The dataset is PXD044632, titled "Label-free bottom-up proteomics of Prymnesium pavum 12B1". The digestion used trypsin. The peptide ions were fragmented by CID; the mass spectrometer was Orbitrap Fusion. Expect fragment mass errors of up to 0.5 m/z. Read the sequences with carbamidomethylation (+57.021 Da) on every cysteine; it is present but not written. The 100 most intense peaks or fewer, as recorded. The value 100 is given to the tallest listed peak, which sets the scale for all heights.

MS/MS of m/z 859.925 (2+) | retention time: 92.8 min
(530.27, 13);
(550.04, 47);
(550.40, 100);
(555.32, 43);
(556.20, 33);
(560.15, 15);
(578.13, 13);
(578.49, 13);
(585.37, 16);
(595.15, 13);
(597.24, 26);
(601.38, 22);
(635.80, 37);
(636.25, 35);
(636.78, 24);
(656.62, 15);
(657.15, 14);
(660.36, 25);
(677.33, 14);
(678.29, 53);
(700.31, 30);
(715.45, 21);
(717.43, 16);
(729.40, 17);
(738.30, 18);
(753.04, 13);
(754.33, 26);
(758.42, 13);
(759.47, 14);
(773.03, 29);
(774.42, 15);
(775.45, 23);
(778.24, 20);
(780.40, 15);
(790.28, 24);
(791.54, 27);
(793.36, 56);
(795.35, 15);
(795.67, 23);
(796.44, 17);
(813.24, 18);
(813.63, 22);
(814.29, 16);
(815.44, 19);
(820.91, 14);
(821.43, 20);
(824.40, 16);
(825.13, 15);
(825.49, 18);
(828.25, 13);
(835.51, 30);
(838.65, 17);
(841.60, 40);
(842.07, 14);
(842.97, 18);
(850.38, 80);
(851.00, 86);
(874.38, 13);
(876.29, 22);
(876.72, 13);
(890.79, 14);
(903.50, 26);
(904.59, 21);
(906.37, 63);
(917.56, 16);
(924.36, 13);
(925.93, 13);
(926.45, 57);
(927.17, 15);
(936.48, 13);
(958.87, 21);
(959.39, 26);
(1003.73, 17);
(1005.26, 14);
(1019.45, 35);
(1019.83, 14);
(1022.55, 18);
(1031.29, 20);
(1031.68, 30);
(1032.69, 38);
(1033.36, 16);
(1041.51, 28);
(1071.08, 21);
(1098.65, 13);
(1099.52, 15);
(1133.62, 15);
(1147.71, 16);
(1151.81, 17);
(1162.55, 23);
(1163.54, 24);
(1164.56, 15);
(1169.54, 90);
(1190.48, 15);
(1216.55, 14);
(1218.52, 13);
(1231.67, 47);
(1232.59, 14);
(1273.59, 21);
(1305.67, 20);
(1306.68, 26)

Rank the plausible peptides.
GAVDTQQLIDQPFMR, 0.99

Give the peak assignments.
- 550.40: y4
- 678.29: y5
- 793.36: y6
- 906.37: y7
- 1019.45: y8
- 700.31: b7
- 926.45: b9
- 1041.51: b10
- 1169.54: b11
- 795.35: b8-H2O
- 851.00: p-H2O++

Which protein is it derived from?
Nucleotide-diphospho-sugar transferase domain-containing protein (AB1Y20_009121, A0AB34K0G7), residues 388 to 402.

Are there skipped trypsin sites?
It has none.